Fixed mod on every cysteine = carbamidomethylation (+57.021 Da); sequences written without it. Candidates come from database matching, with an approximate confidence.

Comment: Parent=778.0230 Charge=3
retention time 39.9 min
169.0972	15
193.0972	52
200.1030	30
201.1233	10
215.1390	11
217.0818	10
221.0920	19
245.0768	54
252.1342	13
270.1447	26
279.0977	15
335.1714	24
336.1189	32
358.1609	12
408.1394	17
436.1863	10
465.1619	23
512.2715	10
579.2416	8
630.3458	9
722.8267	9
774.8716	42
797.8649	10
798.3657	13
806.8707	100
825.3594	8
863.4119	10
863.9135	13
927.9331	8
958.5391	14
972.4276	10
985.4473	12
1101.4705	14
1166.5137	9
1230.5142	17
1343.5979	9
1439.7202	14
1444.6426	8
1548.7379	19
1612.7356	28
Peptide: AAGYN(deam)EIPATLEKFNEM(ox)CEK
P(correct): 0.98
PTMs: deamidation on N5 and oxidation on M17
Precursor mass error: +3.1 ppm
Explained intensity: 66%
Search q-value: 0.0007
Protein: Extracellular solute-binding protein family 1 (Cst_c04690, L7VLV4)
Species: Thermoclostridium stercorarium
Order not shown by the fragments: A1-G3, P8-A9, K13-M17, C18-K20
Assignments: 806.8707 y13^2 | 774.8716 y13-CH4SO^2 | 336.1189 int GYN(deam) | 200.1030 b3 | 1612.7356 y13 | 270.1447 int PAT | 465.1619 int GYN(deam)E | 1548.7379 y13-CH4SO | 408.1394 int YN(deam)E | 1230.5142 y9 | 1101.4705 y8 | 798.3657 y13-H2O^2 13C | 252.1342 int PAT-H2O | 863.9135 y14^2 13C | 985.4473 y16^2 | 358.1609 int N(deam)EI | 972.4276 b10-NH3 | 436.1863 y3 | 863.4119 y14^2 | 512.2715 int PATLE | 797.8649 y13-H2O^2 | 1343.5979 y10 | 722.8267 y11^2 | 1166.5137 y9-CH4SO | 1444.6426 y11 | 927.9331 y15^2

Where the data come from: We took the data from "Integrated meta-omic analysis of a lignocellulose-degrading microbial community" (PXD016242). The sample: organism: SEM1b microbial consortium (Ruminiclostridium thermocellum, Coprothermobacter proteolyticus, Methanothermobacter thermautotrophicus and others); material: cells from culture; medium: spruce cellulose medium; time: 23 h. Digestion enzyme: trypsin. Instrument: Q Exactive, HCD.